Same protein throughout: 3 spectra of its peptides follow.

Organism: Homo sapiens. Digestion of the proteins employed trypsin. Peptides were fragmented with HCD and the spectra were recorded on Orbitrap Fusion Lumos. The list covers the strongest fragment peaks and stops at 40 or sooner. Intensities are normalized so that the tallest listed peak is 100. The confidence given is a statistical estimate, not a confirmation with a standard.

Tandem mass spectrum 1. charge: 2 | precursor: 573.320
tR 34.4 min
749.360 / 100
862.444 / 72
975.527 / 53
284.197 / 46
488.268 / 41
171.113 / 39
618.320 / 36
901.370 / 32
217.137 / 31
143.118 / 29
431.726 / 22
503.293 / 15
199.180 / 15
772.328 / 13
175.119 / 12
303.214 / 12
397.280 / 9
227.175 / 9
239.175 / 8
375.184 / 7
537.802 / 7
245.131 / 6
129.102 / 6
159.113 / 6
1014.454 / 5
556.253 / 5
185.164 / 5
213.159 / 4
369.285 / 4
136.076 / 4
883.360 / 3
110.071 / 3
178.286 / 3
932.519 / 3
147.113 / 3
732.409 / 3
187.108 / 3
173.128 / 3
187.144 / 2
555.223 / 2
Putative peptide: AVLLMDAEKR (0.99)
Peak annotations: 143.118 is a2+, 171.113 is b2+, 175.119 is y1+, 185.164 is internal VL-CO, 199.180 is internal LL-CO, 213.159 is internal VL, 217.137 is internal LM-CO, 227.175 is internal LL, 245.131 is internal LM, 284.197 is b3+, 303.214 is y2+, 369.285 is a4+, 375.184 is y6++, 397.280 is b4+, 431.726 is y7++, 488.268 is y8++, 503.293 is y4+, 537.802 is y9++, 618.320 is y5+, 749.360 is y6+, 862.444 is y7+, 975.527 is y8+

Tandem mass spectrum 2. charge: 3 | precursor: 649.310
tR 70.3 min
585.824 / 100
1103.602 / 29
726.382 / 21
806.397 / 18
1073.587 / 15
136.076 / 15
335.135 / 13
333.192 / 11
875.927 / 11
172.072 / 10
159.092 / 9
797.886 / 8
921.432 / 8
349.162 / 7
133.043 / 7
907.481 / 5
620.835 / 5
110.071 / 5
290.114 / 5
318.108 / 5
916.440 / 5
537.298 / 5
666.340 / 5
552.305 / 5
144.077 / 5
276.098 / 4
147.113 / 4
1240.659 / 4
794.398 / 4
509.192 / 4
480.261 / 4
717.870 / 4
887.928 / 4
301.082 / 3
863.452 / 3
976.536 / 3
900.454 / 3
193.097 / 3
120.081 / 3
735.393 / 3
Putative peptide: NGYC(+57.02)PNHPVIQWFWK (0.99)
Peak annotations: 110.071 is imm(H), 120.081 is imm(F), 133.043 is imm(C(cam)), 136.076 is imm(Y), 144.077 is a2+, 147.113 is y1+, 159.092 is imm(W), 172.072 is b2+, 318.108 is b3-NH3+, 333.192 is y2+, 335.135 is b3+, 349.162 is internal PNH, 480.261 is y3+, 509.192 is internal C(+57.02)PNH, 552.305 is y8++, 620.835 is y9++, 666.340 is y4+, 717.870 is y11-NH3++, 726.382 is y11++, 794.398 is y5+, 797.886 is y12-NH3++, 806.397 is y12++, 887.928 is y13++, 907.481 is y6+, 916.440 is y14++, 1103.602 is y8+, 1240.659 is y9+

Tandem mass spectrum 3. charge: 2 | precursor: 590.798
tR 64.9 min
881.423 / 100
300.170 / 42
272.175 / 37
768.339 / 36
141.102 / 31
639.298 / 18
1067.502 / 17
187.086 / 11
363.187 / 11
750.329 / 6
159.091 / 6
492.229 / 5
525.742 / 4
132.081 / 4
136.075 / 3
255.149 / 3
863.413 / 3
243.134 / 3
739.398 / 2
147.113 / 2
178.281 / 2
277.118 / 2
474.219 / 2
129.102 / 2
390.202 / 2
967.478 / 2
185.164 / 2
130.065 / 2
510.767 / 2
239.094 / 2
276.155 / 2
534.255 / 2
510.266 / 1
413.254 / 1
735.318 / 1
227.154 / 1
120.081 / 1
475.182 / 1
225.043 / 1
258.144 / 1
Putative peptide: LWIEFESEK (0.99)
Peak annotations: 120.081 is imm(F), 129.102 is y1-H2O+, 147.113 is y1+, 159.091 is imm(W), 243.134 is internal IE, 258.144 is y2-H2O+, 272.175 is a2+, 276.155 is y2+, 277.118 is internal EF, 300.170 is b2+, 363.187 is y3+, 390.202 is internal IEF, 413.254 is b3+, 474.219 is y4-H2O+, 492.229 is y4+, 525.742 is y8-NH3++, 534.255 is y8++, 639.298 is y5+, 750.329 is y6-H2O+, 768.339 is y6+, 863.413 is y7-H2O+, 881.423 is y7+, 1067.502 is y8+

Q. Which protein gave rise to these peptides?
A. E3 ubiquitin-protein ligase NEDD4-like (NEDD4L, Q96PU5).

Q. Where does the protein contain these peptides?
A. LWIEFESEK (648-656), NGYCPNHPVIQWFWK (871-885), AVLLMDAEKR (886-895).

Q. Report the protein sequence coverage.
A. In residues: 34 of 975, or 3%.